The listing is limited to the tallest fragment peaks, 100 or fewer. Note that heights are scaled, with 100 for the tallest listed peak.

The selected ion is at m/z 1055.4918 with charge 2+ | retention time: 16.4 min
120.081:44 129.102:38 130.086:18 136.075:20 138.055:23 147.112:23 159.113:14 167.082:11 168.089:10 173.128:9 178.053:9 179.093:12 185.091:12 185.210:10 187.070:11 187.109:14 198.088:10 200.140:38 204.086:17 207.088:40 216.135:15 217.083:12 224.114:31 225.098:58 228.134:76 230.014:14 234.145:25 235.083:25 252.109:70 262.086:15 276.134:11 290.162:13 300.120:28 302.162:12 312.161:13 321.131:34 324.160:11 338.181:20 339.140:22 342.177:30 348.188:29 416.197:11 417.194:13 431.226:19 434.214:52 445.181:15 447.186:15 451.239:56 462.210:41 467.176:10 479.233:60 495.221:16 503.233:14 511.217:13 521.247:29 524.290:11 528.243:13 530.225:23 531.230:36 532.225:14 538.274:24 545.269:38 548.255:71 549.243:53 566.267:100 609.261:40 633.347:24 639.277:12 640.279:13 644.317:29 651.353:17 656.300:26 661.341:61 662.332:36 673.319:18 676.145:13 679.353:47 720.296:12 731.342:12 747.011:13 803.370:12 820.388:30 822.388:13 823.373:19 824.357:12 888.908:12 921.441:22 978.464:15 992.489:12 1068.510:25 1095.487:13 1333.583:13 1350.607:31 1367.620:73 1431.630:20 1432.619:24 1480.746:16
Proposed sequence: NLNHSLPSDFTFQNM[Oxidation]NSK (99%)
Theoretical neutral mass: 2108.9586 Da; Bonds covered: 11 of 17; Organism: Homo sapiens; Neutral mass: 2108.969 Da; Stretches of unproven order: N1-L2, P7-D9, F10-Q13
Fragment matches:
- immonium F, 120.081
- y1-H2O, 129.102
- y1-NH3, 130.086
- y1, 147.112
- a2, 200.140
- y2-H2O, 216.135
- b2, 228.134
- y2, 234.145
- internal-PSD, 300.120
- internal-NHS-H2O, 321.131
- internal-HSL, 338.181
- internal-NHS, 339.140
- b3, 342.177
- y3, 348.188
- y4-CH4SO, 431.226
- internal-PSDF, 447.186
- a4, 451.239
- b4-NH3, 462.210
- b4, 479.233
- y4, 495.221
- internal-DFTF, 511.217
- a5, 538.274
- y5-CH4SO, 545.269
- b5-H2O, 548.255
- b5-NH3, 549.243
- b5, 566.267
- y5, 609.261
- a6, 651.353
- b6-H2O, 661.341
- b6-NH3, 662.332
- b6, 679.353
- y6-NH3, 720.296
- y7-CH4SO, 820.388
- y8-CH4SO, 921.441
- b9, 978.464
- y9-CH4SO, 1068.510
- y12-CH4SO, 1367.620
- y12, 1431.630

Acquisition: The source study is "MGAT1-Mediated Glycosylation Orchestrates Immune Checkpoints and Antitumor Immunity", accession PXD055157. The sample was obtained from Homo sapiens. Sample conditions: strain: MDA-MB-468; material: cell lysate; extract: anti-Flag immunopurification, on-bead digest. Digestion protease: trypsin. How were the spectra acquired? On Q Exactive Plus, using HCD.